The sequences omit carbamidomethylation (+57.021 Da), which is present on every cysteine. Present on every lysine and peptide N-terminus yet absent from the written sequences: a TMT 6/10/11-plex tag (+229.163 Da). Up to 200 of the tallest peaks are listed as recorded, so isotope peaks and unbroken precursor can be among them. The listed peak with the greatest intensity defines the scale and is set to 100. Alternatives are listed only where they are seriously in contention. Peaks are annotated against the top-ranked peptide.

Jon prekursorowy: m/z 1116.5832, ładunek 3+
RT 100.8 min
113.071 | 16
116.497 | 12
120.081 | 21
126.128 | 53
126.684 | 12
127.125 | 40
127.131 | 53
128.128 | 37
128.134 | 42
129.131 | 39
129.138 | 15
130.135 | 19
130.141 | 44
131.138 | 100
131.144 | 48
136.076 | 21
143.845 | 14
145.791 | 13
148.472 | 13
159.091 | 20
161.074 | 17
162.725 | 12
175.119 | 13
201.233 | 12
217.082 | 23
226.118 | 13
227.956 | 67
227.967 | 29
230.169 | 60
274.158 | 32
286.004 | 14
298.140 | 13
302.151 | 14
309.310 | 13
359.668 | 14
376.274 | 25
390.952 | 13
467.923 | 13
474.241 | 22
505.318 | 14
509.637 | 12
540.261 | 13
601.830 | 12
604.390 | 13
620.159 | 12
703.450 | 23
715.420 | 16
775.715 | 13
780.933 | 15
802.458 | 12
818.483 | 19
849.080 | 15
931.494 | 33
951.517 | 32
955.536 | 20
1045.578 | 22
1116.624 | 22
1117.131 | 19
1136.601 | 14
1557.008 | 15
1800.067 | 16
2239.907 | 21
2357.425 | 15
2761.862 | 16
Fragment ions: 131.14 tag reporter, 230.17 cleaved tag, 126.13 tag reporter, 127.13 tag reporter, 131.14 tag reporter, 130.14 tag reporter, 128.13 tag reporter, 127.13 tag reporter, 129.13 tag reporter, 128.13 tag reporter, 931.49 b7, 376.27 y1, 703.45 y4, 120.08 imm(F), 955.54 y6, 818.48 y5, 130.14 tag reporter, 715.42 b5, 129.14 tag reporter, 505.32 y2, 604.39 y3, 802.46 b6
ID: GEVSISELASQFDLPSDFLQHDVVEK
ID confidence: strong, 90%
Modified residues: only the fixed ones
Molecular formula: C144[13C]8H237N33[15N]2O49
Share of listed intensity explained: 50%
Bond coverage: 9 of 25
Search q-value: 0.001
Protein match: E3 UFM1-protein ligase 1 homolog (Ufl1, Q9VI55)
Residues: 135-160
Order not shown by the fragments: G1-I5, L8-Q20

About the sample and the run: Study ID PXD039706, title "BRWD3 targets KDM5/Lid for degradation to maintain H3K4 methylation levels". Organism(s): Drosophila melanogaster. Sample details: material: embryos; time: 18-24 h after egg laying; extract: anti-HA immunoprecipitation; mixed conditions: BRWD3-HA IP and Oregon-R control IP, 3 replicates each. The protein sample was treated with trypsin for digestion. Acquisition details: instrument Orbitrap Fusion, fragmentation HCD.